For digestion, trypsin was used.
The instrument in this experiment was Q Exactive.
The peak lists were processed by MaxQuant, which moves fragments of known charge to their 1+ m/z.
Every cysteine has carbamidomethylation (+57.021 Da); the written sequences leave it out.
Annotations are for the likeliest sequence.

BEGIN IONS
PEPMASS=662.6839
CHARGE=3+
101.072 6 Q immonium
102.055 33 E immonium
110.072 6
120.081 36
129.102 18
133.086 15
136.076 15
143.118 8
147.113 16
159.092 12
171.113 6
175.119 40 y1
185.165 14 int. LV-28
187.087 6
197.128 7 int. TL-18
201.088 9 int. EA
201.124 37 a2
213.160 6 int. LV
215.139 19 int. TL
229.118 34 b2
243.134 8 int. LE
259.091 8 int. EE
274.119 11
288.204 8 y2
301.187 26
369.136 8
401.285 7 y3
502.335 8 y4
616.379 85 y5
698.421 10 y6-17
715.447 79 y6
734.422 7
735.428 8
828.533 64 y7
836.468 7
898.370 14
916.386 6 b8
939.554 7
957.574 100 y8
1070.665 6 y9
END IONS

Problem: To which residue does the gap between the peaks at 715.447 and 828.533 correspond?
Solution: With a residue mass of 113.084, leucine or isoleucine (L/I) matches the gap of 113.086.

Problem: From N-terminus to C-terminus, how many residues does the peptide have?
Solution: Length: 17 residues.

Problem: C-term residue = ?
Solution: Arginine, symbol R.

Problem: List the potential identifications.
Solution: VEEEAEQTLELVNTLIR, probability 99%

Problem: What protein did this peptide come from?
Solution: Uncharacterized protein (Tb08.10K10.780, Q57YR1), residues 127 to 143.

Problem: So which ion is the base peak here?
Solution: The m/z 957.574 peak is y8, meaning the last 8 residues (ELVNTLIR), charge 1+.

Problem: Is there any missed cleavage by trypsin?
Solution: The peptide contains none.